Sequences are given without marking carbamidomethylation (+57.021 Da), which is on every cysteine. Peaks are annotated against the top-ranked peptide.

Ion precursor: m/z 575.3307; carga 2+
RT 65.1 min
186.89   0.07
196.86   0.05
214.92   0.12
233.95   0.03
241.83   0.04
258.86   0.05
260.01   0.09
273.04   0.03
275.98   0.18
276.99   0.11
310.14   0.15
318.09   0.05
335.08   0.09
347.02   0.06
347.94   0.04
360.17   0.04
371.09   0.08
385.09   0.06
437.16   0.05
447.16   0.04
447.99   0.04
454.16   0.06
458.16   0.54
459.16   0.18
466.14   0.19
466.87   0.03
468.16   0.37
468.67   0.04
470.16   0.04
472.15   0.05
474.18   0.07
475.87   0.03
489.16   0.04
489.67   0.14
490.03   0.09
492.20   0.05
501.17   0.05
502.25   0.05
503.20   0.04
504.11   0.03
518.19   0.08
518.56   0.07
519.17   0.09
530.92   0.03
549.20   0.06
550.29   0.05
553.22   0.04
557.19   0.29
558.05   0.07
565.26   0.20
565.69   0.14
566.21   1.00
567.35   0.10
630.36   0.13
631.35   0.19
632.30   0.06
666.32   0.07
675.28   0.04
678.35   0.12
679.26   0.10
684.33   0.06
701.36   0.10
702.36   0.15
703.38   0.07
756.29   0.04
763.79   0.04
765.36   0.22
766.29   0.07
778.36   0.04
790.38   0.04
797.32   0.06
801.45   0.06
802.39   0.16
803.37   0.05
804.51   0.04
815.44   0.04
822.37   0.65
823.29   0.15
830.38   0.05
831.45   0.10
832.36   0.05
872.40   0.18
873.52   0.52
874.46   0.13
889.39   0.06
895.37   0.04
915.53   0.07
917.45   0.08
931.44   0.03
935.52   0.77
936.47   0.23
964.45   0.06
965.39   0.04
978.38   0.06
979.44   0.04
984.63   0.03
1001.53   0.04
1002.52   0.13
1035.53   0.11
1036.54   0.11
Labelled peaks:
* 335.08 = y3
* 466.14 = y4
* 565.26 = y5
* 678.35 = y6
* 765.36 = y7
* 822.37 = y8
* 935.52 = y9
* 468.16 = y9^2
* 1036.54 = y10
* 472.15 = b5
* 684.33 = b7
* 815.44 = b8
* 318.09 = y3-NH3
* 917.45 = y9-H2O
* 310.14 = b3-H2O
* 454.16 = b5-H2O
* 666.32 = b7-H2O
* 797.32 = b8-H2O
* 566.21 = precursor-H2O^2
* 766.29 = y7 isotope
* 823.29 = y8 isotope
* 936.47 = y9 isotope
Proposed peptide: LTIGSIVMTSK
Posterior probability: 0.99
Other possibilities: none close
Modified residues: none; Chemical formula: C50H92N12O16S; Calculated mass: 1148.6475 Da; Mass error: -0.6 ppm; Share of listed intensity explained: 42%; Backbone bonds with an ion: 8 of 10; Residues the ladder does not order: T9-K11

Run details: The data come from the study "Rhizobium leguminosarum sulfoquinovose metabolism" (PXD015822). Source species: Rhizobium cf. leguminosarum. Recorded for this sample: material: whole cell lysate; treatment: sulfoquinovose. Peptides were produced with trypsin as the protease. Recorded with CID fragmentation (instrument: LTQ Orbitrap Elite). Expect fragment mass errors of up to 0.5 m/z.